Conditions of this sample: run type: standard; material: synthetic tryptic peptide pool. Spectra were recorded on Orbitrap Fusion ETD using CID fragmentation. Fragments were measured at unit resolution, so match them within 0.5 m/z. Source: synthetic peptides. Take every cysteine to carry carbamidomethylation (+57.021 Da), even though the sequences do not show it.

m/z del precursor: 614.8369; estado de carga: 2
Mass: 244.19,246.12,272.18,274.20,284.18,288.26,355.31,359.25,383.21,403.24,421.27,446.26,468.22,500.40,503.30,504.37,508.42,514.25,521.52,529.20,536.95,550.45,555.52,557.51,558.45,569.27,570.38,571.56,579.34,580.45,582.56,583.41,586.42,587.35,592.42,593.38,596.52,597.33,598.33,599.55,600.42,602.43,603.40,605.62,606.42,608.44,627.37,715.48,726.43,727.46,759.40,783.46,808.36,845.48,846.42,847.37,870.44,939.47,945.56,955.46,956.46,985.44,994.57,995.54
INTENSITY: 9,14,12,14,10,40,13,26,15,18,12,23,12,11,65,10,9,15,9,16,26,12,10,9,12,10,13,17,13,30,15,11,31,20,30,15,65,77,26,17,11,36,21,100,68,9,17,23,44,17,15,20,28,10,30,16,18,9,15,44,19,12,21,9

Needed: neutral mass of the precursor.
Result 1227.659 Da; calc: (m/z − 1.00728) × 2.

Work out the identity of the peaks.
272.18 (y2) | 359.25 (y3) | 446.26 (y4) | 503.30 (y5) | 602.43 (y6) | 715.48 (y7) | 846.42 (y8) | 945.56 (y9) | 284.18 (b3) | 383.21 (b4) | 514.25 (b5) | 627.37 (b6) | 726.43 (b7) | 783.46 (b8) | 870.44 (b9) | 939.47 (b10-H2O) | 355.31 (a4) | 605.62 (precursor-H2O 2+) | 504.37 (y5 isotope) | 727.46 (b7 isotope) | 847.37 (y8 isotope)

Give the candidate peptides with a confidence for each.
1. PSVVMLVGSSPR | 0.90

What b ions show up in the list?
b3, b4, b5, b6, b7, b8 and b9.